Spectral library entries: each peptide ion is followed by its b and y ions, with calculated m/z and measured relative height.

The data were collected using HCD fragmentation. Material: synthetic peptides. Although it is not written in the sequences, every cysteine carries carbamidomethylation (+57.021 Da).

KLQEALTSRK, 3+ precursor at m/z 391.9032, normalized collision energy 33
147.11 : 53 = y1
195.63 : 11 = y3^2
242.19 : 57 = b2
246.15 : 61 = y4^2
250.15 : 28 = b4^2
302.69 : 25 = y5^2
303.21 : 32 = y2
370.24 : 110 = b3
390.25 : 279 = y3
436.25 : 29 = b8^2
491.29 : 999 = y4
499.29 : 175 = b4
523.30 : 38 = y9^2
570.32 : 208 = b5
604.38 : 286 = y5
675.41 : 113 = y6
683.41 : 28 = b6
804.46 : 100 = y7

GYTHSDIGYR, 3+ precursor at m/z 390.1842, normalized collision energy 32
169.59 : 13 = y2^2
175.12 : 369 = y1
198.11 : 20 = y3^2
221.09 : 97 = b2
230.10 : 3 = b4^2
254.65 : 5 = y4^2
331.13 : 5 = b6^2
338.18 : 173 = y2
395.20 : 999 = y3
424.21 : 320 = y7^2
459.20 : 33 = b4
474.73 : 115 = y8^2
508.29 : 615 = y4
546.23 : 23 = b5
623.31 : 179 = y5
661.26 : 129 = b6
710.35 : 768 = y6
774.34 : 5 = b7
847.41 : 33 = y7

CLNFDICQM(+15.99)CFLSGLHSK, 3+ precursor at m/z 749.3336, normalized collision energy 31
147.11 : 145 = y1
234.14 : 444 = y2
274.12 : 860 = b2
371.20 : 589 = y3
388.16 : 639 = b3
535.23 : 118 = b4
541.31 : 547 = y5
628.34 : 999 = y6
650.26 : 700 = b5
741.43 : 904 = y7
742.33 : 333 = y12^2
763.34 : 333 = b6
856.38 : 105 = y14^2
888.49 : 548 = y8
986.94 : 151 = y16^2
1048.52 : 783 = y9
1195.56 : 360 = y10

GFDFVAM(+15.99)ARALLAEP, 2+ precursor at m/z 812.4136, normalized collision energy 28
116.07 : 999 = y1
205.10 : 99 = b2
245.11 : 144 = y2
320.12 : 457 = b3
429.23 : 73 = y4
467.19 : 209 = b4
541.76 : 154 = b10^2
566.26 : 208 = b5
598.30 : 291 = b11^2
654.84 : 354 = b12^2
690.36 : 256 = b13^2
754.88 : 139 = b14^2
987.53 : 121 = y9
1011.47 : 128 = b9
1058.57 : 308 = y10
1082.51 : 217 = b10
1157.63 : 152 = y11
1195.59 : 541 = b11
1308.68 : 486 = b12
1379.71 : 536 = b13
1508.76 : 478 = b14

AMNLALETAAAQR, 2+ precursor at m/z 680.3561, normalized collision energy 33
175.12 : 120 = y1
203.08 : 235 = b2
303.18 : 62 = y2
317.13 : 653 = b3
374.21 : 125 = y3
430.21 : 167 = b4
445.25 : 194 = y4
501.25 : 107 = b5
516.29 : 187 = y5
579.32 : 5 = y11^2
614.33 : 35 = b6
617.34 : 441 = y6
743.38 : 12 = b7
746.38 : 747 = y7
844.42 : 8 = b8
859.46 : 999 = y8
930.50 : 916 = y9
1043.58 : 166 = y10
1157.63 : 119 = y11

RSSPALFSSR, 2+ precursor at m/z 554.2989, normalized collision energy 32
175.12 : 868 = y1
244.14 : 122 = b2
262.15 : 118 = y2
306.68 : 40 = b6^2
331.17 : 226 = b3
349.18 : 120 = y3
380.21 : 62 = b7^2
389.22 : 142 = y7^2
423.73 : 81 = b8^2
432.73 : 37 = y8^2
496.25 : 199 = y4
499.26 : 323 = b5
609.34 : 135 = y5
612.35 : 990 = b6
680.37 : 99 = y6
759.41 : 624 = b7
777.43 : 607 = y7
846.45 : 337 = b8
864.46 : 499 = y8
933.48 : 369 = b9
951.49 : 999 = y9

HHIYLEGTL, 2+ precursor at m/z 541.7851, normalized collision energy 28
132.10 : 999 = y1
233.15 : 135 = y2
275.13 : 276 = b2
332.68 : 131 = b5^2
388.21 : 307 = b3
397.20 : 244 = b6^2
425.71 : 240 = b7^2
476.24 : 236 = b8^2
551.27 : 328 = b4
664.36 : 387 = b5
793.40 : 507 = b6
850.42 : 389 = b7
951.47 : 461 = b8

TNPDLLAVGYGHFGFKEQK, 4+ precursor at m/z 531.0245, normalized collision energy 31
147.11 : 173 = y1
216.10 : 317 = b2
275.17 : 88 = y2
404.21 : 36 = y3
414.21 : 41 = y10^3
428.18 : 62 = b4
433.22 : 71 = y11^3
442.24 : 21 = y7^2
466.24 : 51 = y12^3
510.77 : 92 = y8^2
532.31 : 29 = y4
539.28 : 189 = y9^2
541.26 : 165 = b5
616.31 : 26 = b17^3
620.81 : 174 = y10^2
636.00 : 225 = y17^3
649.32 : 999 = y11^2
654.35 : 128 = b6
698.85 : 361 = y12^2
725.38 : 152 = b7
734.37 : 421 = y13^2
736.40 : 165 = y6
790.91 : 146 = y14^2
847.46 : 109 = y15^2
859.44 : 27 = b16^2
883.47 : 142 = y7
904.97 : 80 = y16^2
1077.55 : 42 = y9
1297.63 : 29 = y11

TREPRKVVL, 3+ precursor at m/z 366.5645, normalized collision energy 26
132.10 : 454 = y1
231.17 : 59 = y2
258.16 : 87 = b2
320.68 : 28 = b5^2
356.25 : 877 = y6^2
384.73 : 195 = b6^2
387.20 : 820 = b3
420.77 : 154 = y7^2
434.26 : 443 = b7^2
483.80 : 999 = b8^2